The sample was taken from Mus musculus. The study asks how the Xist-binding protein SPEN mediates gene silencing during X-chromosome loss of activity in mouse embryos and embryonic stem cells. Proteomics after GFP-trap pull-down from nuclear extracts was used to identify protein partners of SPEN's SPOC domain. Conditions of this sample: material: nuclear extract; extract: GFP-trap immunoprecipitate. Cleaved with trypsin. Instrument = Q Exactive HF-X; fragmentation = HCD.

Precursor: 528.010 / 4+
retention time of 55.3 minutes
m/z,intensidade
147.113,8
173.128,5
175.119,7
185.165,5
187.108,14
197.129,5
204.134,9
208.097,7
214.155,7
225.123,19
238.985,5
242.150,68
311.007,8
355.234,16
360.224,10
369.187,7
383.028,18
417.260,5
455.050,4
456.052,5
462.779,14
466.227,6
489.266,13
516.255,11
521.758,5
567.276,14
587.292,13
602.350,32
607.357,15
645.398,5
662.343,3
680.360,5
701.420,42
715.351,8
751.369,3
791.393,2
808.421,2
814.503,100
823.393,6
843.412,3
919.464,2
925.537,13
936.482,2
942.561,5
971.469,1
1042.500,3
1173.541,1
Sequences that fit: {"RPDFAQQQAMQQLTFDGK": "99%"}
Molecular formula: C91H141N27O29S
Matched intensity: 21%
Protein match: pre-mRNA 3' end processing protein WDR33 (Wdr33, Q8K4P0)
Organism: Mus musculus
Order not shown by the fragments: R1-D3, F15-D16
Peak annotations:
147.113	y1+
187.108	y2-NH3+
204.134	y2+
369.187	b3+
466.227	y4+
516.255	b4+
521.758	b9++
567.276	y5+
587.292	b5+
662.343	y6-H2O+
680.360	y6+
715.351	b6+
791.393	y7-NH3+
808.421	y7+
843.412	b7+
936.482	y8+
971.469	b8+
1042.500	b9+
1173.541	b10+
Probable second peptide in the scan: LQLVLEAAAK/2 at m/z 528.33, with b2+ 242.150, b3+ 355.234, y4+ 360.224, y5+ 489.266, y6+ 602.350, y7+ 701.420, y8+ 814.503, y9+ 942.561